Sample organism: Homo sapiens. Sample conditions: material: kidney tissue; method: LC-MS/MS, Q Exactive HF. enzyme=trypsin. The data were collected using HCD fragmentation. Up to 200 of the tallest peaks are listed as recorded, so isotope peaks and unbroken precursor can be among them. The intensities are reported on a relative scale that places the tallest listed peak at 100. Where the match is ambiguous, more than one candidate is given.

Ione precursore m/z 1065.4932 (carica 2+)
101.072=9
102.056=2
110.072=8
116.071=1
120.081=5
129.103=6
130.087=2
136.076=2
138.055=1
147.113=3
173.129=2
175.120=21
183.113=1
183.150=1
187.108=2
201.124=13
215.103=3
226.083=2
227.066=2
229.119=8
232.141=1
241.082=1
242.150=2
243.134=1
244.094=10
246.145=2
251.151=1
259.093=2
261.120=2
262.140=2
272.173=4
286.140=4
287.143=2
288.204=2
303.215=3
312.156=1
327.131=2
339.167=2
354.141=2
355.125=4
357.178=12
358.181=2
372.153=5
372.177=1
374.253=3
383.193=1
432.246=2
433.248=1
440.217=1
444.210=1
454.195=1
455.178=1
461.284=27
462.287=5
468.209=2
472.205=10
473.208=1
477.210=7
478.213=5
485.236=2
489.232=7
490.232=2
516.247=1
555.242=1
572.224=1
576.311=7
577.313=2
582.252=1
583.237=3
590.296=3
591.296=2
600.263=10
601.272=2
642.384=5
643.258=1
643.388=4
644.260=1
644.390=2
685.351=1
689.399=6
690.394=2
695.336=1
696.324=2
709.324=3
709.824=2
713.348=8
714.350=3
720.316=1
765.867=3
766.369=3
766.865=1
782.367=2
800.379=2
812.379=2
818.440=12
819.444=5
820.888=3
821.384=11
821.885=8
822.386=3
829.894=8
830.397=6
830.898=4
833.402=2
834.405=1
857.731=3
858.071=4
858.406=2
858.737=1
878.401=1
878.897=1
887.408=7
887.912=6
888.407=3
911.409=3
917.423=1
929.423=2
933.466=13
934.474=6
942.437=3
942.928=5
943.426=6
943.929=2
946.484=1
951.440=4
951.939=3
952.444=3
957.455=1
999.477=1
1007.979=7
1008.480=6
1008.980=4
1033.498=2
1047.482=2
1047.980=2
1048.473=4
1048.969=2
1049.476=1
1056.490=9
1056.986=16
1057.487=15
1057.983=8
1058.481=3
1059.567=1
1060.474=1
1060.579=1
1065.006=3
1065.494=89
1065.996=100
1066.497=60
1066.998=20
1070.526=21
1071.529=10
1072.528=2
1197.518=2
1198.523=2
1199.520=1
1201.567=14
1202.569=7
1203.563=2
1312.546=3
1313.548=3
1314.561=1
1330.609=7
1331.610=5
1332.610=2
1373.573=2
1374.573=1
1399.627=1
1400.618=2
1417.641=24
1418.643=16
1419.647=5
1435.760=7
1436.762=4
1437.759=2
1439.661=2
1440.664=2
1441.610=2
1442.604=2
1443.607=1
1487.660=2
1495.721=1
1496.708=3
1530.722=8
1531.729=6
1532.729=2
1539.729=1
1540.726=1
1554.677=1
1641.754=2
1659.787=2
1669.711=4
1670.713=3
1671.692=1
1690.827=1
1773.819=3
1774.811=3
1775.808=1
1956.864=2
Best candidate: DLQDQLSEMHDELDSAKR
ID confidence: 99%
Calculated monoisotopic mass: 2128.9695 Da | Mass error: +1.1 ppm | Share of listed intensity explained: 81% | Protein: Cingulin-like protein 1 (CGNL1, Q0VF96) | Species: Homo sapiens | Residues the ladder does not order: none
Interpreted peaks:
Imm-Q 101.072
Imm-E 102.056
Imm-H 110.072
y1 175.120
a2 201.124
b2 229.119
int LQ 242.150
int EL 243.134
int QD 244.094
y2 303.215
b3-H2O 339.167
b3 357.178
b3 13C 358.181
int QDQ 372.153
y3 374.253
a4 444.210
b4-H2O 454.195
b4-NH3 455.178
y4 461.284
y4 13C 462.287
b4 472.205
b4 13C 473.208
int LQDQ 485.236
y5 576.311
y5 13C 577.313
b5-H2O 582.252
b5-NH3 583.237
b5 600.263
a6 685.351
y6 689.399
b6-H2O 695.336
b6-NH3 696.324
y12 2+ 709.324
y12 2+ 13C 709.824
b6 713.348
b6 13C 714.350
y13 2+ 765.867
y13 2+ 13C 766.369
y13 2+ 13C2 766.865
b7-H2O 782.367
b7 800.379
y7 818.440
y7 13C 819.444
y14-H2O 2+ 820.888
y14-NH3 2+ 821.384
y14-NH3 2+ 13C 821.885
y14-NH3 2+ 13C2 822.386
y14 2+ 829.894
y14 2+ 13C 830.397
y14 2+ 13C2 830.898
y15-H2O 2+ 878.401
y15-H2O 2+ 13C 878.897
y15 2+ 887.408
y15 2+ 13C 887.912
y15 2+ 13C2 888.407
b8-H2O 911.409
b8 929.423
y8 933.466
y8 13C 934.474
y16-H2O 2+ 942.437
y16-NH3 2+ 942.928
y16-NH3 2+ 13C 943.426
y16-NH3 2+ 13C2 943.929
y16 2+ 951.440
y16 2+ 13C 951.939
y16 2+ 13C2 952.444
y17-NH3 2+ 999.477
y17 2+ 1007.979
y17 2+ 13C 1008.480
y17 2+ 13C2 1008.980
parent-H2O 2+ 1056.490
parent-NH3 2+ 1056.986
parent-NH3 2+ 13C 1057.487
parent-NH3 2+ 13C2 1057.983
parent-NH3 2+ 13C3 1058.481
parent 2+ 1065.494
parent 2+ 13C 1065.996
parent 2+ 13C2 1066.497
parent 2+ 13C3 1066.998
y9 1070.526
y9 13C 1071.529
y9 13C2 1072.528
b10 1197.518
b10 13C 1198.523
b10 13C2 1199.520
y10 1201.567
y10 13C 1202.569
y10 13C2 1203.563
b11 1312.546
b11 13C 1313.548
b11 13C2 1314.561
y11 1330.609
y11 13C 1331.610
y11 13C2 1332.610
y12-H2O 1399.627
y12-NH3 1400.618
y12 1417.641
y12 13C 1418.643
y12 13C2 1419.647
y13 1530.722
y13 13C 1531.729
y13 13C2 1532.729
b13 1554.677
y14-NH3 1641.754
b14 1669.711
b14 13C 1670.713
y15 1773.819
y15 13C 1774.811
y15 13C2 1775.808